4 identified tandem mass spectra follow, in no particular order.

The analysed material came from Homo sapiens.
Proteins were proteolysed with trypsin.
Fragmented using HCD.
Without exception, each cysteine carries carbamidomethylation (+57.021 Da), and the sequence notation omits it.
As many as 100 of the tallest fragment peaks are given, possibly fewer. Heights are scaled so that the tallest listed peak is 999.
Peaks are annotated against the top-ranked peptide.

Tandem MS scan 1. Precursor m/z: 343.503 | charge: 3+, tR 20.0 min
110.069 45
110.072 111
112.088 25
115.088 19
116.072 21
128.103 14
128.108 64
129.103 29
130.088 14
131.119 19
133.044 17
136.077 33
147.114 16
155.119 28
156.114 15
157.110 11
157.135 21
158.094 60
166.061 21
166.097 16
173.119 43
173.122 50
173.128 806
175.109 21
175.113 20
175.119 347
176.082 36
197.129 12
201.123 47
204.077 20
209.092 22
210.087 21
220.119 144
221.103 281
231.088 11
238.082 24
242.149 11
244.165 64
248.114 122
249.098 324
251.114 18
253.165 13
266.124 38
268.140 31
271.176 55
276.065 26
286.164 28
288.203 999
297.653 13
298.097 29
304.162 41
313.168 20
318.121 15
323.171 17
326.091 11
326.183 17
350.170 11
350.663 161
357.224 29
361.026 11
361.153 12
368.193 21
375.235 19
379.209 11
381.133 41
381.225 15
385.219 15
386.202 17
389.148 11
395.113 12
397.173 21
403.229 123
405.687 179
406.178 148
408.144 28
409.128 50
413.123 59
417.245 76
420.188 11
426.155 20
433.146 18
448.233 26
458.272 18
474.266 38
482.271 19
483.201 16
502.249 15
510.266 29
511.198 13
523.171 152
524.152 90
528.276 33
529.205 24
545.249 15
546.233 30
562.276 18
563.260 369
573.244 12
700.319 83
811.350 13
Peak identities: 110.072 -> imm. H, 112.088 -> imm. R-NH3, 133.044 -> imm. C(cam), 157.110 -> y1-H2O, 158.094 -> y1-NH3, 173.128 -> a2, 175.119 -> y1, 201.123 -> b2, 242.149 -> internal IQ, 266.124 -> internal QH, 271.176 -> y2-NH3, 276.065 -> internal CN[Deamidated], 288.203 -> y2, 298.097 -> internal HC, 350.663 -> y5 2+, 379.209 -> internal IQH, 385.219 -> y3-H2O, 386.202 -> y3-NH3, 389.148 -> internal CN[Deamidated]I, 403.229 -> y3, 406.178 -> y6-NH3 2+, 413.123 -> internal HCN[Deamidated], 426.155 -> internal QHC, 448.233 -> b4-H2O, 545.249 -> y4-H2O, 546.233 -> y4-NH3, 563.260 -> y4, 700.319 -> y5, 811.350 -> y6-NH3
Match: SIQHCN[Deamidated]IR (confident)
Chemical formula: C41H69N15O14S
Order taken from the database: S1-I2

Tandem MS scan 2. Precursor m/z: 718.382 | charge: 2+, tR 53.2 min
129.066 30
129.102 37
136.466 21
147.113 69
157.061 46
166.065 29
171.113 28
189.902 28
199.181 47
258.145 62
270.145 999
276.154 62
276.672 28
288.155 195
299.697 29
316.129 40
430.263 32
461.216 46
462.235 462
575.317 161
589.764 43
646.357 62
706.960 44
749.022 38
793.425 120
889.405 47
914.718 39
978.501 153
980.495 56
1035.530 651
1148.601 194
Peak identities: 129.102 -> y1-H2O, 147.113 -> y1, 157.061 -> b2-H2O, 171.113 -> internal LG, 258.145 -> y2-H2O, 270.145 -> b3-H2O, 276.154 -> y2, 288.155 -> b3, 316.129 -> internal WE, 462.235 -> y3, 575.317 -> y4, 646.357 -> y5, 793.425 -> y6, 978.501 -> y8, 1035.530 -> y9, 1148.601 -> y10
Match: SSILGGQFAIWEK (confident)
Chemical formula: C67H102N16O19
Order taken from the database: S1-I3, G6-Q7

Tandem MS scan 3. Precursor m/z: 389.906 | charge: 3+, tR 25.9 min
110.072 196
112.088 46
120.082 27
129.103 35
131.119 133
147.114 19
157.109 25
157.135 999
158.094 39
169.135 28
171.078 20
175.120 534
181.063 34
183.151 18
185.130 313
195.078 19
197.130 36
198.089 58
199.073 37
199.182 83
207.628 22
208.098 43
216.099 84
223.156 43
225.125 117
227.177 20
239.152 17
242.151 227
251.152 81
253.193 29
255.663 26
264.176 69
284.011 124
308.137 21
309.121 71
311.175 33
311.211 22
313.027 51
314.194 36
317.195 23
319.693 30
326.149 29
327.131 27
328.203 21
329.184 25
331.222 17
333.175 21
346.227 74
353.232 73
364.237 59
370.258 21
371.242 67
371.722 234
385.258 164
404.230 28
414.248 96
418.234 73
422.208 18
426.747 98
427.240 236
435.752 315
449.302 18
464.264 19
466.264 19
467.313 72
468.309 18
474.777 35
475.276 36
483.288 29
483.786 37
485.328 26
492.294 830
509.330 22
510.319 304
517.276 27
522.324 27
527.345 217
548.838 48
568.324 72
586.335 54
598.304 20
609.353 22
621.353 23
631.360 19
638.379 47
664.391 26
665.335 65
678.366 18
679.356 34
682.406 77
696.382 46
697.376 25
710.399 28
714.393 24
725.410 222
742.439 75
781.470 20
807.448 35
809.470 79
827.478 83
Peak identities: 112.088 -> imm. R-NH3, 157.109 -> y1-H2O, 157.135 -> a2, 158.094 -> y1-NH3, 169.135 -> internal PV-CO, 175.120 -> y1, 185.130 -> b2, 197.130 -> internal PV, 198.089 -> internal QS-H2O, 199.182 -> internal LL-CO, 216.099 -> internal QS, 227.177 -> internal LL, 242.151 -> internal LQ, 255.663 -> y4-NH3 2+, 264.176 -> y4 2+, 311.175 -> internal LQS-H2O, 314.194 -> y2-NH3, 319.693 -> y5-NH3 2+, 328.203 -> y5 2+, 329.184 -> internal LQS, 331.222 -> y2, 353.232 -> internal PVR, 371.722 -> y6 2+, 426.747 -> y7-H2O 2+, 427.240 -> y7-NH3 2+, 435.752 -> y7 2+, 483.288 -> y8-H2O 2+, 483.786 -> y8-NH3 2+, 492.294 -> y8 2+, 509.330 -> y4-H2O, 510.319 -> y4-NH3, 527.345 -> y4, 548.838 -> y9 2+, 638.379 -> y5-NH3, 725.410 -> y6-NH3, 742.439 -> y6
Match: ALLQSQPVRR (confident)
Chemical formula: C50H90N18O14
Order taken from the database: P7-V8

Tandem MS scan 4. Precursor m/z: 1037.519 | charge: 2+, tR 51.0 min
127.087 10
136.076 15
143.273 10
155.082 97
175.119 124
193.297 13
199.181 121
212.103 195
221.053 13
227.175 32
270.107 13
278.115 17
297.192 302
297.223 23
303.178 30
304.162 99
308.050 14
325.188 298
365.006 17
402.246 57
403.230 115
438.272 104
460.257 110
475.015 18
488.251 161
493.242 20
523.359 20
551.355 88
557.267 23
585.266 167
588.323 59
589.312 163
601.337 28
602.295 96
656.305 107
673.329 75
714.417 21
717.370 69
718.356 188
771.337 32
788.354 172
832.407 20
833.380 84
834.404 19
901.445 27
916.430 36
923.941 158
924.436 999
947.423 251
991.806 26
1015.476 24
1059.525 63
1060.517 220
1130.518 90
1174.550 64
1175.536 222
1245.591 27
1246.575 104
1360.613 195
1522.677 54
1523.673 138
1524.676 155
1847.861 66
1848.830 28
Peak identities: 127.087 -> internal PG-CO, 136.076 -> imm. Y, 155.082 -> internal PG, 175.119 -> y1, 199.181 -> a2, 212.103 -> internal PGG, 227.175 -> b2, 278.115 -> internal YN, 304.162 -> y2, 325.188 -> internal IPGG, 403.230 -> y3, 438.272 -> b5, 488.251 -> internal PGGIY, 523.359 -> a6, 551.355 -> b6, 589.312 -> y4, 602.295 -> internal PGGIYN, 714.417 -> b7, 718.356 -> y5, 833.380 -> y6, 924.436 -> y16 2+, 947.423 -> y7, 1060.517 -> y8, 1175.536 -> y9, 1246.575 -> y10, 1360.613 -> y11, 1523.673 -> y12, 1524.676 -> y12 13C, 1847.861 -> y16
Match: IIPGGIYNADLNDEWVQ[Deamidated]R (fairly confident) / IIPGGIYNADLN[Deamidated]DEWVQR (doubtful)
Too few site-determining ions to place the modification firmly.
Chemical formula: C93H140N24O30
Order taken from the database: P3-G5